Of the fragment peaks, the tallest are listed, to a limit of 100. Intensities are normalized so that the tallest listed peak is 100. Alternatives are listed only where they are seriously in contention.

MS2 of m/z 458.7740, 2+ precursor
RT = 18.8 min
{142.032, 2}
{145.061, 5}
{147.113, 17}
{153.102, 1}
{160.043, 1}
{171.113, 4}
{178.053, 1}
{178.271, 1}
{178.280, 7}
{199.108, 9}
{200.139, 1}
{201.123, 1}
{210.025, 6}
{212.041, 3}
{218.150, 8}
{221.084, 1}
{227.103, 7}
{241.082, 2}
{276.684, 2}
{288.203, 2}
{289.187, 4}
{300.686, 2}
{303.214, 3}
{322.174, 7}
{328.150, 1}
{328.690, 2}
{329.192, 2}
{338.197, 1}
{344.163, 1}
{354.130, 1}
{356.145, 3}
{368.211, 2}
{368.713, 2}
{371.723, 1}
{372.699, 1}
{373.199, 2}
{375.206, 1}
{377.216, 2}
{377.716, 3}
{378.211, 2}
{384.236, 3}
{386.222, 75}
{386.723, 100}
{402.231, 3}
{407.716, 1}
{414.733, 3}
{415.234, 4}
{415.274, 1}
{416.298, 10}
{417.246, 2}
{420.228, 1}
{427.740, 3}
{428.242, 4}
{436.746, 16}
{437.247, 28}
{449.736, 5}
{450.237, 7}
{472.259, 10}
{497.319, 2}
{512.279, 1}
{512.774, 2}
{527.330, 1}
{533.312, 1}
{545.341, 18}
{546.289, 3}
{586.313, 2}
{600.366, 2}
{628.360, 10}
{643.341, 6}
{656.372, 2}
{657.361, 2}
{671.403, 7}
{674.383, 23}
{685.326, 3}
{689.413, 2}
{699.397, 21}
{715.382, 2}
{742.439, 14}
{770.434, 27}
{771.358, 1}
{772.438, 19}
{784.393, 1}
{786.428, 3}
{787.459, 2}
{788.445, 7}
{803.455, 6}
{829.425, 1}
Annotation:
770.434,b7
699.397,b6
147.113,y1
742.439,a7
628.360,b5
218.150,y2
671.403,a6
803.455,y7
289.187,y3
384.236,b3
786.428,y7-NH3
402.231,y7²⁺
497.319,b4
600.366,a5
689.413,y6
201.123,y2-NH3
533.312,y5
200.139,a2
420.228,y4
Top hit: INRLMAAK
Confidence in the match: secure, 99%
Lower-ranked matches: none in contention
PTMs: none
Molecular formula: C39H73N13O10S
Mass error: +1.1 ppm
Bonds covered: 7 of 7
From protein: Pericentriolar material 1 protein (PCM1, Q15154)
Protein positions: 659-666
Taxon: Homo sapiens
Residues the ladder does not order: none

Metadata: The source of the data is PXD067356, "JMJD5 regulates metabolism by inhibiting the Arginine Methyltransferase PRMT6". Species listed for the study: Homo sapiens and Mus musculus. Sample conditions: genotype: JMJD5 wild type. The sample was digested using trypsin. Instrument: Orbitrap Fusion Lumos (fragmentation by HCD).